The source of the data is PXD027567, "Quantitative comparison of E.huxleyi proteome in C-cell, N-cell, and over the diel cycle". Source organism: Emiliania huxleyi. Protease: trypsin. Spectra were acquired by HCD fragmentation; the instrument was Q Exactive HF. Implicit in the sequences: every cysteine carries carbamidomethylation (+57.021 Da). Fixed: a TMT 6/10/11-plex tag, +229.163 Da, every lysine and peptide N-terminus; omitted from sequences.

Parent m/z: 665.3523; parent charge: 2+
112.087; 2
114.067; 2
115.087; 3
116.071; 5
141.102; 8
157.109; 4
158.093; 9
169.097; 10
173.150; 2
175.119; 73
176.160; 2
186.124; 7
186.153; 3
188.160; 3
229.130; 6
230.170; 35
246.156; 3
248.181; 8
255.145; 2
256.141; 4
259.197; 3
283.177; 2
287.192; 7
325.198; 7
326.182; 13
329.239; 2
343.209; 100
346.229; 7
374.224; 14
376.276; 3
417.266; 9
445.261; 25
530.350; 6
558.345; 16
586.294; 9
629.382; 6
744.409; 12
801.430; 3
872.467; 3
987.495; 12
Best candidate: GSAIADGADPAR (secure)
PTMs: only the fixed ones; Chemical formula: C52[13C]4H93N16[15N]O20; Calculated mass: 1328.6887 Da; Precursor error: +1.0 ppm; Intensity explained: 89%; Bonds covered: 11 of 11; Protein: Uncharacterized protein (EHUX00137_LOCUS38911, A0A6V2W6K8); Species: Emiliania huxleyi; Residues the ladder does not order: none
Marked peaks: 175.119 -> y(1), 246.156 -> y(2), 343.209 -> y(3), 586.294 -> y(6), 287.192 -> b(1), 374.224 -> b(2), 445.261 -> b(3), 558.345 -> b(4), 629.382 -> b(5), 744.409 -> b(6), 801.430 -> b(7), 872.467 -> b(8), 987.495 -> b(9), 157.109 -> y(1)-H2O, 158.093 -> y(1)-NH3, 229.130 -> y(2)-NH3, 325.198 -> y(3)-H2O, 326.182 -> y(3)-NH3, 259.197 -> a(1), 346.229 -> a(2), 417.266 -> a(3), 530.350 -> a(4), 141.102 -> internal-PA-CO, 169.097 -> internal-PA, 112.087 -> imm(R-NH3), 230.170 -> tag ion